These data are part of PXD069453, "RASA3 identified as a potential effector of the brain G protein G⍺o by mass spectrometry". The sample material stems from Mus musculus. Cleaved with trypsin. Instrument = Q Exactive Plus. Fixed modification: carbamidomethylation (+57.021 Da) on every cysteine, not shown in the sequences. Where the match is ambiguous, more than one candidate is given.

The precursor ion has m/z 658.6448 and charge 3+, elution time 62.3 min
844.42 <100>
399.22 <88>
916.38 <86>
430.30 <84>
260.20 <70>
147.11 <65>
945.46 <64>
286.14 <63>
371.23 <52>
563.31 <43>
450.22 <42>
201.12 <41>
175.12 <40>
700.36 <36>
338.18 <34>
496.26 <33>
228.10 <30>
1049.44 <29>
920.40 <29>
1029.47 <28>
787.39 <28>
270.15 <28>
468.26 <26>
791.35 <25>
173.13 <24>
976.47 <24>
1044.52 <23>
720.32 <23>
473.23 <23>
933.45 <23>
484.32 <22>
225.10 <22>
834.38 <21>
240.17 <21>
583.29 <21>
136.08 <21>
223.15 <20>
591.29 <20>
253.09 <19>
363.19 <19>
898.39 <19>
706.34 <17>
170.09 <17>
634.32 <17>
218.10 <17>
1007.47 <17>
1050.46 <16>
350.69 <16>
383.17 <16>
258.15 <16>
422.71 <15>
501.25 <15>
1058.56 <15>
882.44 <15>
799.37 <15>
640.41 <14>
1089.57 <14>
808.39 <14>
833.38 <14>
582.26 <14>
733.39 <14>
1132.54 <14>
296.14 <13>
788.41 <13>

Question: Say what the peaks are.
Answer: y1 at 147.11, a2 at 173.13, b2 at 201.12, internal HS at 225.10, y2-H2O at 258.15, b3-H2O at 270.15, internal SAH at 296.14, internal SHL at 338.18, y6++ at 350.69, y3 at 363.19, internal SSAH at 383.17, y8++ at 422.71, y4 at 450.22, a5 at 468.26, y9++ at 473.23, b5 at 496.26, y5 at 563.31, b6 at 583.29, y6 at 700.36, y7 at 787.39, y15-H2O++ at 799.37, y8 at 844.42, b9 at 916.38, y9 at 945.46, b10 at 1029.47, y10 at 1058.56

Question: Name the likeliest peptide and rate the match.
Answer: LSSAHSMSDLTGSHLSSEK
Conf.: 99%